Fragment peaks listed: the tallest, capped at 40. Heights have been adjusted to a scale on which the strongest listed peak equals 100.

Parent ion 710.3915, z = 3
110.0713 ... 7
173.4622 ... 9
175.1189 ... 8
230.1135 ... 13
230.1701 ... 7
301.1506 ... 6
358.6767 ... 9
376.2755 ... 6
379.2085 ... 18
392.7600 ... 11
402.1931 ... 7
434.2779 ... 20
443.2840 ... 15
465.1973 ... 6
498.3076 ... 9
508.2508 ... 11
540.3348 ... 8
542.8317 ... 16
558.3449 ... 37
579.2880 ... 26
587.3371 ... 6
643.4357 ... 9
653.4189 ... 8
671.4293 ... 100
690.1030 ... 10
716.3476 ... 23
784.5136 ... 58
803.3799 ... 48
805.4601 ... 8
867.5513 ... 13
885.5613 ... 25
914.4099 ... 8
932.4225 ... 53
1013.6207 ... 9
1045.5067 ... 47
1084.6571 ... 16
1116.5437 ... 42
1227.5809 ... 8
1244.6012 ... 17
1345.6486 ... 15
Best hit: (tmt)-LAGSLLTQALESHAEGFR
How sure: 0.99
PTMs: a TMT 6/10/11-plex tag on the N-terminus; Chemical formula: C91[13C]4H154N25[15N]O29; Calculated monoisotopic mass: 2128.1480 Da; Mass error: +2.2 ppm; Protein: Mannosyl-oligosaccharide glucosidase (MOGS, Q13724); Residues: 352-369; Organism: Homo sapiens; Stretches of unproven order: L1-S4, G16-F17
Marked peaks: 110.07 immonium H | 175.12 y1 | 230.11 internal TQ | 230.17 tag ion | 301.15 internal TQA | 358.68 y6 2+ | 379.21 y3 | 402.19 y7 2+ | 508.25 y4 | 540.33 b4-H2O | 558.34 b4 | 579.29 y5 | 643.44 a5 | 653.42 b5-H2O | 671.43 b5 | 716.35 y6 | 784.51 b6 | 803.38 y7 | 867.55 b7-H2O | 885.56 b7 | 914.41 y8-H2O | 932.42 y8 | 1013.62 b8 | 1045.51 y9 | 1084.66 b9 | 1116.54 y10 | 1227.58 y11-NH3 | 1244.60 y11 | 1345.65 y12

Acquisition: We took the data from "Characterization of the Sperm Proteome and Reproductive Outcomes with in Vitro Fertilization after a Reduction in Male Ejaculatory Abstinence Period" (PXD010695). The sample was prepared from Homo sapiens. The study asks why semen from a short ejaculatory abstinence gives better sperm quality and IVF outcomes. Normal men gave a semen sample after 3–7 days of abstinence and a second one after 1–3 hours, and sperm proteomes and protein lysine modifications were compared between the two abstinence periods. Enzyme used for proteolysis: trypsin. These are HCD spectra acquired on Orbitrap Fusion.